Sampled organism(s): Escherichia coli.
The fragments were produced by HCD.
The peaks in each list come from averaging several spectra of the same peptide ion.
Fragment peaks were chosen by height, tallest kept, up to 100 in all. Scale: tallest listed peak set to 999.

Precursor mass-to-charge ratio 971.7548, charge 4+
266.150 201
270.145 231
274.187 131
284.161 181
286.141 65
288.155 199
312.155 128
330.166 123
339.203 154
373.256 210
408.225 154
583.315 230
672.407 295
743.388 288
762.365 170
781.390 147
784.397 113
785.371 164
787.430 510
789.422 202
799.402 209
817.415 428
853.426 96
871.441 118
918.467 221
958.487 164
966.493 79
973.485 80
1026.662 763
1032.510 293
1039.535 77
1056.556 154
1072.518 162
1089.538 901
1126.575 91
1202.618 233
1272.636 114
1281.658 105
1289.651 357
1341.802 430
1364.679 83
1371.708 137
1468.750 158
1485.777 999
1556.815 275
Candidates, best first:
  STVLM[Oxidation]DGIPVPFAPYGQPQLSLAPVSLGNMDAIDVVR	55%
  STVLMDGIPVP[Oxidation]FAPYGQPQLSLAPVSLGNMDAIDVVR	10%
  STVLMDGIP[Oxidation]VPFAPYGQPQLSLAPVSLGNMDAIDVVR	10%
Labelled peaks, taking the likeliest candidate:
- internal-PVS-H2O, 266.150
- b(3)-H2O+, 270.145
- y(2)+, 274.187
- internal-PVS, 284.161
- internal-DGI, 286.141
- b(3)+, 288.155
- internal-PQL, 339.203
- y(3)+, 373.256
- y(6)+, 672.407
- y(14)++, 743.388
- y(7)+, 787.430
- y(8)+, 918.467
- y(9)+, 1032.510
- y(20)-NH3++, 1039.535
- y(10)-NH3+, 1072.518
- y(10)+, 1089.538
- b(11)+, 1126.575
- y(11)+, 1202.618
- y(12)-NH3+, 1272.636
- y(12)+, 1289.651
- y(13)-NH3+, 1371.708
- y(14)-NH3+, 1468.750
- y(14)+, 1485.777
- y(15)+, 1556.815